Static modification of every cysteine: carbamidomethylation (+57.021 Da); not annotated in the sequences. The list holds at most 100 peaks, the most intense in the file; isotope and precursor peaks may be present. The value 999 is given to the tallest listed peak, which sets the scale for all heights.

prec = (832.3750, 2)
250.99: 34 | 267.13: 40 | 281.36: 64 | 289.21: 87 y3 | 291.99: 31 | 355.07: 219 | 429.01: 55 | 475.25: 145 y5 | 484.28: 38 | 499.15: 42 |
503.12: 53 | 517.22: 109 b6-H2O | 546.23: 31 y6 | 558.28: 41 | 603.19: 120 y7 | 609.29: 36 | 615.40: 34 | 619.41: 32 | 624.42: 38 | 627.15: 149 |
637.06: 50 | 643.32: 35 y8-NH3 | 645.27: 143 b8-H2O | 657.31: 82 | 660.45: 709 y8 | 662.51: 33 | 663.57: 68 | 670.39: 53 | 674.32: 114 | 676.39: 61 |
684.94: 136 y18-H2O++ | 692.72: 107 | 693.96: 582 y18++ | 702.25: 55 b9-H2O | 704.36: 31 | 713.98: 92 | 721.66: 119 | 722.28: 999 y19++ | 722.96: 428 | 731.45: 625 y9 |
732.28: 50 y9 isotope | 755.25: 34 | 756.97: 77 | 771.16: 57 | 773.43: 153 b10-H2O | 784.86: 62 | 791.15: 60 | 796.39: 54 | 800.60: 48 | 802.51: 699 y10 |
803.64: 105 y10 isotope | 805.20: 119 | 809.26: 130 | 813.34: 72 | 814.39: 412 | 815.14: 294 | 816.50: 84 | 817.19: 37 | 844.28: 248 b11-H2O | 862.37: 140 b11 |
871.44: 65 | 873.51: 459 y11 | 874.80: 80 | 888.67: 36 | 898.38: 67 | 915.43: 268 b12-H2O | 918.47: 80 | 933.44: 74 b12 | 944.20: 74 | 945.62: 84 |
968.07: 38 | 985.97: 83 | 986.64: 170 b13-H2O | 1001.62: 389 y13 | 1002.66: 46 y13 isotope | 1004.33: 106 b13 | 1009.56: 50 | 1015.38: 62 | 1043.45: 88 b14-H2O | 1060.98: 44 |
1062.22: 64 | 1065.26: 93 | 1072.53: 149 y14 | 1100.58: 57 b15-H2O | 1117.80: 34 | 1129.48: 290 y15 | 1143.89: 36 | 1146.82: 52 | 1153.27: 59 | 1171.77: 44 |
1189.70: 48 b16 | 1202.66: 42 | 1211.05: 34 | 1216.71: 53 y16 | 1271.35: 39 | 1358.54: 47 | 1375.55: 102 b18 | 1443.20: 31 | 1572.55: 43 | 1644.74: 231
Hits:
* GYGP[+15.9949]GSGAGAAAAGGAGEGGR - moderate, 75%

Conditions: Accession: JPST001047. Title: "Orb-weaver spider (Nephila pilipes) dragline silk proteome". Source organism: Nephila pilipes. Recorded for this sample: material: dragline silk. The digesting enzyme was trypsin. These spectra were measured on LTQ Orbitrap. MS2 resolution: low (0.5 m/z tolerance).